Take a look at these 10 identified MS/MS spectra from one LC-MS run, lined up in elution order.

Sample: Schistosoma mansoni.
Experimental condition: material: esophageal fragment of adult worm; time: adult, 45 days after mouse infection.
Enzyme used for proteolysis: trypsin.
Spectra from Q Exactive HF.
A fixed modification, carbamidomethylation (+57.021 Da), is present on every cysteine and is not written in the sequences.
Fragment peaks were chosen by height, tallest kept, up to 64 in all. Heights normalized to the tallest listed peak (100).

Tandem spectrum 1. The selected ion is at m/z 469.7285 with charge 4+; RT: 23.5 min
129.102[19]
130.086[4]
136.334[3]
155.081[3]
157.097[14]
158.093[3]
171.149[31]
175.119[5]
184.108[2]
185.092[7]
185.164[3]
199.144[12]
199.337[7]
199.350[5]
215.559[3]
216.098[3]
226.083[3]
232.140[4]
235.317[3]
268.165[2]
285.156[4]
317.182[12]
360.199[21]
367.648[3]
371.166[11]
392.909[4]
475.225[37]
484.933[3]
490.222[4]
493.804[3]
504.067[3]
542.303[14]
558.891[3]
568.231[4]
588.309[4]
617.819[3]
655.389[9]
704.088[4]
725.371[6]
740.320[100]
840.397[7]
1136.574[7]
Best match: SPNTENPPKADHLDANR
Confidence: 0.99
Matched peaks: b7 (740.320) | y4 (475.225) | y3 (360.199) | a2 (157.097) | b2 (185.092) | y7 (840.397) | y10 (1136.574) | y6 (725.371) | y1 (175.119) | y5 (588.309) | int. NT (216.098) | y1-NH3 (158.093)

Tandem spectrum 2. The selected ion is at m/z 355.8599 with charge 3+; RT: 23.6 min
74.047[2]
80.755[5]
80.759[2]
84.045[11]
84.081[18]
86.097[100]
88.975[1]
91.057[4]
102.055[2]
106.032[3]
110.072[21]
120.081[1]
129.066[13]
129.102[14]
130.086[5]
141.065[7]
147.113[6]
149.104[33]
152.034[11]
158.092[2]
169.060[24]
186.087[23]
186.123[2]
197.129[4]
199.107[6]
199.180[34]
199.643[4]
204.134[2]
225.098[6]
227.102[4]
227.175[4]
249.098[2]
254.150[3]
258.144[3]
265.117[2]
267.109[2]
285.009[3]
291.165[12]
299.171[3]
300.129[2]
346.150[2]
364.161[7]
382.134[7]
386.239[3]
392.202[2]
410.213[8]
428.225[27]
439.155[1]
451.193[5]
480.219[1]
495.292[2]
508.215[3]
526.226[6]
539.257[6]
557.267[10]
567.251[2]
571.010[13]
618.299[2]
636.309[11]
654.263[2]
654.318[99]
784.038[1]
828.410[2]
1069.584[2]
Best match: GQLIPEHSGK
Confidence: 0.99
Matched peaks: Imm-L/I (86.097) | y6 (654.318) | int. LI-CO (199.180) | y4 (428.225) | b2-NH3 (169.060) | b2 (186.087) | Imm-H (110.072) | Imm-K-NH3 (84.081) | y1-H2O (129.102) | y3 (291.165) | Imm-E-H2O (84.045) | y6-H2O (636.309) | y5 (557.267) | y4-H2O (410.213) | int. PEH (364.161) | y5-H2O (539.257) | int. PE-CO (199.107) | int. HS (225.098) | y1 (147.113) | int. PEHS (451.193) | y1-NH3 (130.086) | int. LI (227.175) | int. PE (227.102) | b3 (299.171) | int. PEHSG (508.215) | int. EH (267.109) | a2 (158.092) | y2-H2O (186.123) | Imm-E (102.055) | y2 (204.134) | int. EH-H2O (249.098) | int. PEH-H2O (346.150)

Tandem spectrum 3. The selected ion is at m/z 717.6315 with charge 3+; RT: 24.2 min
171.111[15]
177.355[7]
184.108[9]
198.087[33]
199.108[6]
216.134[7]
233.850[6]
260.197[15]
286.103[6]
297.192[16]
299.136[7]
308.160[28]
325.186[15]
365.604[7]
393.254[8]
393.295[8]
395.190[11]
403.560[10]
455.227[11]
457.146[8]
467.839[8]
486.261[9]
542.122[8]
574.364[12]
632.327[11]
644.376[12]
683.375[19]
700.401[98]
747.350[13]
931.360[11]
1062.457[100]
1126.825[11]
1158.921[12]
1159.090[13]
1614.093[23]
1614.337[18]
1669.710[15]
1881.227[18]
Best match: TPNSEDDDSKGEEDEDQLK
Confidence: 0.90
Matched peaks: y9 (1062.457) | a2 (171.111) | y2 (260.197) | y6 (747.350) | y5 (632.327) | y4-NH3 (486.261) | int. PNS (299.136) | b2 (199.108)

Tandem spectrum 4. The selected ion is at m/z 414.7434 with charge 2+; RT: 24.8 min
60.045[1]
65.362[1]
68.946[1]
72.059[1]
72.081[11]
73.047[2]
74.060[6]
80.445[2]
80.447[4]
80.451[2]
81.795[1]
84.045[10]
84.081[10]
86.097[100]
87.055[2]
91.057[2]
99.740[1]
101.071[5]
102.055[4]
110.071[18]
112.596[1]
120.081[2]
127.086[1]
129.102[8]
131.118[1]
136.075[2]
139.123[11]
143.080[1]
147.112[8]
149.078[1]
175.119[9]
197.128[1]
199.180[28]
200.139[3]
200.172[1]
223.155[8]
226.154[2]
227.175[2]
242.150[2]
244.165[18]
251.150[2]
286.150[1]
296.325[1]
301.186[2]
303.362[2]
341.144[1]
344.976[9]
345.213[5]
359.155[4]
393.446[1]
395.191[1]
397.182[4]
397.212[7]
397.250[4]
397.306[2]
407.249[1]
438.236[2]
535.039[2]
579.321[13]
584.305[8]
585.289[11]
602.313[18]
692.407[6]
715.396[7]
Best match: LLQETPK
Confidence: 0.99
Matched peaks: Imm-L/I (86.097) | a2 (199.180) | y2 (244.165) | y5 (602.313) | y5-NH3 (585.289) | Imm-K-NH3 (84.081) | Imm-E-H2O (84.045) | y1-H2O (129.102) | y5-H2O (584.305) | y1 (147.112) | y6 (715.396) | Imm-T (74.060) | Imm-Q (101.071) | y3 (345.213) | int. QET (359.155) | Imm-E (102.055) | y2-H2O (226.154) | b2 (227.175) | int. LQ (242.150) | int. QET-H2O (341.144)

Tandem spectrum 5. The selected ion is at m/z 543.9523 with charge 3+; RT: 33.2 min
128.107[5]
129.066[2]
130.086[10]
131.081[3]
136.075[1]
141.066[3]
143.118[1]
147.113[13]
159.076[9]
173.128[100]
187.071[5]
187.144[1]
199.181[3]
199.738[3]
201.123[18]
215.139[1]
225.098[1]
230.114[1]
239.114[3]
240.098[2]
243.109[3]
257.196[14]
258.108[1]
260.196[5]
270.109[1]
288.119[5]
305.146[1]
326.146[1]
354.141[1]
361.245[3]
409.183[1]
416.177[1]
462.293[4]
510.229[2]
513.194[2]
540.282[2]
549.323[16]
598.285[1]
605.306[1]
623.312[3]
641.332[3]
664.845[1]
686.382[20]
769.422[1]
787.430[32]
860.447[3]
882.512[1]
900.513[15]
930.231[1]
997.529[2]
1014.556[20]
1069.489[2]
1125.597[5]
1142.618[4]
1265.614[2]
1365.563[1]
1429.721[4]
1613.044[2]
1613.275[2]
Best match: SLTGEQNLTHSTTLK
Confidence: 0.99
Matched peaks: a2 (173.128) | y7 (787.430) | y6 (686.382) | y9 (1014.556) | b2 (201.123) | y5 (549.323) | y8 (900.513) | y1 (147.113) | y1-NH3 (130.086) | int. TG (159.076) | int. GE (187.071) | y2 (260.196) | int. TGE (288.119) | y10-NH3 (1125.597) | y10 (1142.618) | y4 (462.293) | y13 (1429.721) | y3 (361.245) | int. TG-CO (131.081) | int. TH (239.114) | int. TG-H2O (141.066) | int. QN (243.109) | int. EQ-H2O (240.098) | y9-NH3 (997.529) | int. LT-CO (187.144) | y12++ (664.845) | int. THS (326.146) | int. TGEQ (416.177) | int. HS (225.098) | b6-H2O (598.285) | y7-H2O (769.422) | int. EQ (258.108) | int. LT (215.139) | int. TGE-H2O (270.109) | int. EQ-CO (230.114)

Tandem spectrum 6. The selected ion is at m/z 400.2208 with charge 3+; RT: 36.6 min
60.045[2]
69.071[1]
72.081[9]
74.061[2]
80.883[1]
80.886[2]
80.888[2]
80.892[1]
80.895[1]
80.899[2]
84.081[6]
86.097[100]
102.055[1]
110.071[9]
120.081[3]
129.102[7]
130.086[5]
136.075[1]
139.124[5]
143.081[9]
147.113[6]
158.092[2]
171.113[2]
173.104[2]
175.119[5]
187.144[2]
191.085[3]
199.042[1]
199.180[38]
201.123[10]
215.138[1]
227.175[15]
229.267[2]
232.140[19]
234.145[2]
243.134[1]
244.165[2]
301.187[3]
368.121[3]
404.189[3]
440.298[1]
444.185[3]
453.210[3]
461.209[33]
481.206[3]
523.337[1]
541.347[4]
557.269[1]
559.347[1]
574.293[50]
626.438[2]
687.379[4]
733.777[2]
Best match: ILEM[+15.9949]HGILEK
Confidence: 0.90
Matched peaks: Imm-L/I (86.097) | a2 (199.180) | b2 (227.175) | Imm-H (110.071) | y1-H2O (129.102) | Imm-K-NH3 (84.081) | y1 (147.113) | y1-NH3 (130.086) | int. GI (171.113) | y1++ (74.061) | Imm-E (102.055) | y5 (559.347) | int. LE-CO (215.138) | int. LE (243.134)

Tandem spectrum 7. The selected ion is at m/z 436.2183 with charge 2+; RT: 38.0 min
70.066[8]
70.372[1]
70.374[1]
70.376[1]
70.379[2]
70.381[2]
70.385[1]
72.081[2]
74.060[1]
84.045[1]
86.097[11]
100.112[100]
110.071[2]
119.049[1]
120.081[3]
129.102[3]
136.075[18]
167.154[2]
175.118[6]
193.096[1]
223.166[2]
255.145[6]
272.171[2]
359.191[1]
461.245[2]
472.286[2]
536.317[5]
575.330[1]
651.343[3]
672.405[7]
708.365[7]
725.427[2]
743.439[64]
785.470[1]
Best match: YGDTFIR
Confidence: 0.98
Matched peaks: Imm-Y (136.075) | Imm-L/I (86.097) | y6 (708.365) | y1 (175.118) | y4 (536.317) | Imm-F (120.081) | y5 (651.343) | a2 (193.096) | Imm-T (74.060)

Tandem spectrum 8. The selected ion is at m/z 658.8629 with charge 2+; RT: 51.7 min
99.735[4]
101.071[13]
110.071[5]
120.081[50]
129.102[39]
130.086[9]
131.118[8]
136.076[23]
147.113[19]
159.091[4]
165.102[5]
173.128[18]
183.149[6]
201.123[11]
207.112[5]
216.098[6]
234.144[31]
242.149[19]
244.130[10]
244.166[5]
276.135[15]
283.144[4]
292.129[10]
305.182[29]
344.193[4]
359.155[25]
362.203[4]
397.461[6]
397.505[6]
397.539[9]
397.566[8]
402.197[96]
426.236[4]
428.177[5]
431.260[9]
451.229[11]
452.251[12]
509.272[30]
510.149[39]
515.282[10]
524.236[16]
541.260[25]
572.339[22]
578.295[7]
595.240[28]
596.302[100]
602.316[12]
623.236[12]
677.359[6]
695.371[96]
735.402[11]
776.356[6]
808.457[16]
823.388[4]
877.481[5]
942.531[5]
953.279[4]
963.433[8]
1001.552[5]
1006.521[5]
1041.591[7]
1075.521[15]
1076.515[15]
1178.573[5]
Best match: FQVNLISPSSPK
Confidence: 0.90
Matched peaks: Imm-F (120.081) | y1-H2O (129.102) | y1 (147.113) | b2 (276.135) | Imm-Q (101.071) | y6 (602.316) | y5 (515.282) | y1-NH3 (130.086) | y10 (1041.591) | y9 (942.531) | y2 (244.166)

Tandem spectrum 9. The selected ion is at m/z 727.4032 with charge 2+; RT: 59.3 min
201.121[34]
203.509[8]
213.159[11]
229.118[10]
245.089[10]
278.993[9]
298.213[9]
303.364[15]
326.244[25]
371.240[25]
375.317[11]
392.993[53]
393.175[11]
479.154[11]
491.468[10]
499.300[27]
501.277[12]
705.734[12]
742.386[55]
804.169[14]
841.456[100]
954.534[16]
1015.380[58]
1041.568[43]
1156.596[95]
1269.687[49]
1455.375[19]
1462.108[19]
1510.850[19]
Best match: AILDSLVQDQPVR
Confidence: 0.99
Matched peaks: y7 (841.456) | y10 (1156.596) | y6 (742.386) | y11 (1269.687) | y9 (1041.568) | y4 (499.300) | y3 (371.240) | y8 (954.534) | int. LV (213.159) | int. LD (229.118) | b3 (298.213)

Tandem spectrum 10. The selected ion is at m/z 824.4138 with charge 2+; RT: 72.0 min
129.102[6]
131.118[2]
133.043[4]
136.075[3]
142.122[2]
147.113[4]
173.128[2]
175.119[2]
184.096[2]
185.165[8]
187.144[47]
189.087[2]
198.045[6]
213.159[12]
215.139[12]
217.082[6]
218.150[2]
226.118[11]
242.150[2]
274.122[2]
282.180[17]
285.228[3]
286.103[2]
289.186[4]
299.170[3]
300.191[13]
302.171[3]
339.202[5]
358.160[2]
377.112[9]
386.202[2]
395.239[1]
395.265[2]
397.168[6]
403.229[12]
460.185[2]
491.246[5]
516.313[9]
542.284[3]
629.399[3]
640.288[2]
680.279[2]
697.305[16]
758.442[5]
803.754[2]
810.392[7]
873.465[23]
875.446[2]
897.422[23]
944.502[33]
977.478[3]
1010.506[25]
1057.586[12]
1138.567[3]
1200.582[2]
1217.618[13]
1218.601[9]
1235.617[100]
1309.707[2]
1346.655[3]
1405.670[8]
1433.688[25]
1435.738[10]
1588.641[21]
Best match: TISECLADELLNAAK
Confidence: 0.99
Matched peaks: a2 (187.144) | y9 (944.502) | y13 (1433.688) | y8 (873.465) | y11 (1217.618) | b2 (215.139) | y4 (403.229) | y10 (1057.586) | y5 (516.313) | int. SEC (377.112) | y1-H2O (129.102) | y7 (758.442) | Imm-C(cam) (133.043) | y3 (289.186) | y1 (147.113) | y6 (629.399) | y12 (1346.655) | b3 (302.171) | int. LNA (299.170) | y2 (218.150) | int. DEL (358.160) | y11-NH3 (1200.582) | y4-NH3 (386.202) | int. CLAD (460.185)
Probable co-eluting peptide: LVSLPQLSLGFGCTR [z=2] - y1 (175.119) | b2 (213.159) | b3 (300.191) | y5 (640.288) | y6 (697.305) | y7 (810.392) | y8 (897.422) | y9 (1010.506) | y10 (1138.567) | y11 (1235.617) | y13 (1435.738)